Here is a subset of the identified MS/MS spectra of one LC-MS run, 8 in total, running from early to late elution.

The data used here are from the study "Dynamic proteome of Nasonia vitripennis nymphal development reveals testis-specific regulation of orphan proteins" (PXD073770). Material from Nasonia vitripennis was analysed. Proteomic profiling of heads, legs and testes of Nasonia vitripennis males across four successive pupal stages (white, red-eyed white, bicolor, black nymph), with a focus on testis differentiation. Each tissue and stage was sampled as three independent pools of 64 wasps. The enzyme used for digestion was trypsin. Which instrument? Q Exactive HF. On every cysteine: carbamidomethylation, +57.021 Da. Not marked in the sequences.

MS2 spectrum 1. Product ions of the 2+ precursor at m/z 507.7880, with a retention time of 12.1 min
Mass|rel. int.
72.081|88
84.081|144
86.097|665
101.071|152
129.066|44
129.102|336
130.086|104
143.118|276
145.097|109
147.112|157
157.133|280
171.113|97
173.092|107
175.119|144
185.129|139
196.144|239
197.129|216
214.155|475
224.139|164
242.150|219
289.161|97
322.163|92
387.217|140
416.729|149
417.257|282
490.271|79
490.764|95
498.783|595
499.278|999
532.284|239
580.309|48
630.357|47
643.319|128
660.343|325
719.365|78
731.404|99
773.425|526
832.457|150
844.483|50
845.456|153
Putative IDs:
1. QILQDKNR (99%)
Explained peaks:
* 84.081 = K-17 immonium
* 86.097 = L/I immonium
* 101.071 = a1
* 175.119 = y1
* 214.155 = a2
* 224.139 = b2-18
* 242.150 = b2
* 289.161 = y2
* 322.163 = y5-17(2+)
* 387.217 = y6(2+)
* 417.257 = y3
* 498.783 = precursor-18(2+)
* 499.278 = precursor-17(2+)
* 532.284 = y4
* 580.309 = b5-18
* 643.319 = y5-17
* 660.343 = y5
* 773.425 = y6

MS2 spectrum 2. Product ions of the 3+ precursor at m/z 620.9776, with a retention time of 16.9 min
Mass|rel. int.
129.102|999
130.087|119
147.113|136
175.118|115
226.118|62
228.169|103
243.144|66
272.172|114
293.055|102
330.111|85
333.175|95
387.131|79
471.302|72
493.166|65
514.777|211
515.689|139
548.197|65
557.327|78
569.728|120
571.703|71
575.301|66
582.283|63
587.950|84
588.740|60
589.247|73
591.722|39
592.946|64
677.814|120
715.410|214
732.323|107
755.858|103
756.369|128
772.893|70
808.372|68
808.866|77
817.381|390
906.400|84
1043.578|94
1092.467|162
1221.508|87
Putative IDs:
1. VKAVNKEGESEDLEADK (99%)
Explained peaks:
* 129.102 = y1-18
* 130.087 = y1-17
* 147.113 = y1
* 228.169 = b2
* 333.175 = y3
* 575.301 = y5
* 587.950 = y16(3+)
* 732.323 = y13(2+)
* 756.369 = b14-17(2+)
* 808.372 = y15-18(2+)
* 808.866 = y15-17(2+)
* 817.381 = y15(2+)
* 906.400 = y8
* 1092.467 = y10
* 1221.508 = y11

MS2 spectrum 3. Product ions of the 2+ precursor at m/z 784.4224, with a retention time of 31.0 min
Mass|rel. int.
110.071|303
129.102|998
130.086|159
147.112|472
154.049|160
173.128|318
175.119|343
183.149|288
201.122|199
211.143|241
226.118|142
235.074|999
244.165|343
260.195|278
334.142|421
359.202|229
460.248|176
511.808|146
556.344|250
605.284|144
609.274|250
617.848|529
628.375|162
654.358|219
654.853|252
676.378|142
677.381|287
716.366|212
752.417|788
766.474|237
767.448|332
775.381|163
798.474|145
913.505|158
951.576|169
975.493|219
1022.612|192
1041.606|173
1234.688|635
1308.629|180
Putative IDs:
1. SM[+15.9949]VPDAPRNPQVIK (90%)
Explained peaks:
* 129.102 = y1-18
* 130.086 = y1-17
* 147.112 = y1
* 235.074 = b2
* 260.195 = y2
* 334.142 = b3
* 511.808 = y9(2+)
* 605.284 = b11(2+)
* 617.848 = y11(2+)
* 752.417 = precursor-64(2+)
* 951.576 = y8
* 1022.612 = y9
* 1234.688 = y11
* 1308.629 = b12

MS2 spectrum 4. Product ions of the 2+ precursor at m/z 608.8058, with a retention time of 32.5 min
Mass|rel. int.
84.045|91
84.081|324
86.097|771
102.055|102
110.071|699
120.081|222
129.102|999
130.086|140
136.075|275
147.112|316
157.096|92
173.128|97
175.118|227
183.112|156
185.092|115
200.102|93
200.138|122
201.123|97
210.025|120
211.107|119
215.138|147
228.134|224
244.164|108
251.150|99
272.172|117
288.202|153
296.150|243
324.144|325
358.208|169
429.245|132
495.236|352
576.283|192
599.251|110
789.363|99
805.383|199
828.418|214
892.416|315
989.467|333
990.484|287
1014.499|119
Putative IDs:
1. LNPSFNDAPNK (90%)
Explained peaks:
* 84.081 = K-17 immonium
* 86.097 = L/I immonium
* 120.081 = F immonium
* 129.102 = y1-18
* 130.086 = y1-17
* 147.112 = y1
* 200.138 = a2
* 211.107 = b2-17
* 228.134 = b2
* 358.208 = y3
* 429.245 = y4
* 495.236 = y9(2+)
* 805.383 = y7
* 892.416 = y8
* 989.467 = y9

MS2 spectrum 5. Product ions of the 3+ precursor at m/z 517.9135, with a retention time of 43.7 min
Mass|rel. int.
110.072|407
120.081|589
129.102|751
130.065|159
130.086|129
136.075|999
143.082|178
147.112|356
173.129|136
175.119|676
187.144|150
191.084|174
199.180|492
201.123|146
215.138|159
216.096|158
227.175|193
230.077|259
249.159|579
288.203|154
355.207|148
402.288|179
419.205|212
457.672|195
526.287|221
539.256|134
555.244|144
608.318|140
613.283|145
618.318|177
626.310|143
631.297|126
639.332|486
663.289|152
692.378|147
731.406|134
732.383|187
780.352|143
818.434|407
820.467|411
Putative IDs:
1. ILTDYGFEGHPM[+15.9949]R (90%)
Explained peaks:
* 110.072 = H immonium
* 120.081 = F immonium
* 136.075 = Y immonium
* 175.119 = y1
* 199.180 = a2
* 227.175 = b2
* 355.207 = y3-64
* 419.205 = y3
* 555.244 = y9(2+)
* 613.283 = y5

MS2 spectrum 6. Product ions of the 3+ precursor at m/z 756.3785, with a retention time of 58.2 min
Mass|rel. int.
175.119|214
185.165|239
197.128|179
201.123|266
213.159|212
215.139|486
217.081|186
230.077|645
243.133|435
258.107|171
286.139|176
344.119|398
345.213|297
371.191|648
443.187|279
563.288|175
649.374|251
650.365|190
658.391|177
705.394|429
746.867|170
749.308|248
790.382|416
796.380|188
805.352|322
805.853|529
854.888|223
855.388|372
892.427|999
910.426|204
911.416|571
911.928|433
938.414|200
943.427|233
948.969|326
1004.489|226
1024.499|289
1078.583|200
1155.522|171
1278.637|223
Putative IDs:
1. LEQIGFSDVDSENKPVSFQK (90%)
Explained peaks:
* 215.139 = a2
* 243.133 = b2
* 371.191 = b3
* 705.394 = y6
* 746.867 = y13(2+)
* 790.382 = y14(2+)
* 892.427 = y16(2+)
* 948.969 = y17(2+)
* 1004.489 = y18-17(2+)
* 1278.637 = y11
Probably mixed in: NDNVLVLCETYHQDMSPTK [z=3] - b2 230.077, b3 344.119, y3 345.213, b4 443.187, y5 563.288, y8 943.427

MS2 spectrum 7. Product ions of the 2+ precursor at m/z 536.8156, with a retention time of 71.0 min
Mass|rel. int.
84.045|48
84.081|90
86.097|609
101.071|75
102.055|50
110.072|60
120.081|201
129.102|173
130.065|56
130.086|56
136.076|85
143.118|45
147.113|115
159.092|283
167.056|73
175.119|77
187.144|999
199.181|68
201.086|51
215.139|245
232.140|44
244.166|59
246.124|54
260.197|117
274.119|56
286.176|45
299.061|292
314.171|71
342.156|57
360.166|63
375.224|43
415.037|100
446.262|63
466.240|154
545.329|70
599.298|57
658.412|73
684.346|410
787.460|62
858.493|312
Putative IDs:
1. TIAEIVADIK (99%)
Explained peaks:
* 84.045 = E-18 immonium
* 84.081 = K-17 immonium
* 86.097 = L/I immonium
* 102.055 = E immonium
* 129.102 = y1-18
* 130.086 = y1-17
* 147.113 = y1
* 187.144 = a2
* 201.086 = internal-AE
* 215.139 = b2
* 260.197 = y2
* 286.176 = b3
* 314.171 = internal-IAE
* 375.224 = y3
* 446.262 = y4
* 545.329 = y5
* 658.412 = y6
* 787.460 = y7
* 858.493 = y8

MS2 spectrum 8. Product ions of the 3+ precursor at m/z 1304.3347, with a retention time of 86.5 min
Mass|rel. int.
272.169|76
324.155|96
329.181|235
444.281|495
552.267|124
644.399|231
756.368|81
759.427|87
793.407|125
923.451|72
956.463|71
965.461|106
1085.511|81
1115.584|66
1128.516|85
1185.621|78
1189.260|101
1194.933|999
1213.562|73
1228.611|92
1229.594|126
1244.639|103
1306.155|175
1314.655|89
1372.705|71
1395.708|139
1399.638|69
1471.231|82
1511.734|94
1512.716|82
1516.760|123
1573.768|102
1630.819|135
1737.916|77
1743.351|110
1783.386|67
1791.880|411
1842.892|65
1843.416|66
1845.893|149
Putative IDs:
1. NLTPPELDQIYEQGQILLSEQEKEENIDSLPSLK (90%)
Explained peaks:
* 324.155 = internal-PPE
* 329.181 = b3
* 444.281 = y4
* 552.267 = internal-PPELD
* 644.399 = y6
* 759.427 = y7
* 923.451 = y16(2+)
* 1115.584 = y10
* 1185.621 = y21(2+)
* 1194.933 = y31(3+)
* 1228.611 = y32(3+)
* 1244.639 = y11
* 1372.705 = y12
* 1395.708 = y24(2+)
* 1511.734 = b26-17(2+)
* 1573.768 = y27(2+)
* 1743.351 = y30(2+)
* 1783.386 = y31-17(2+)
* 1791.880 = y31(2+)
* 1845.893 = y16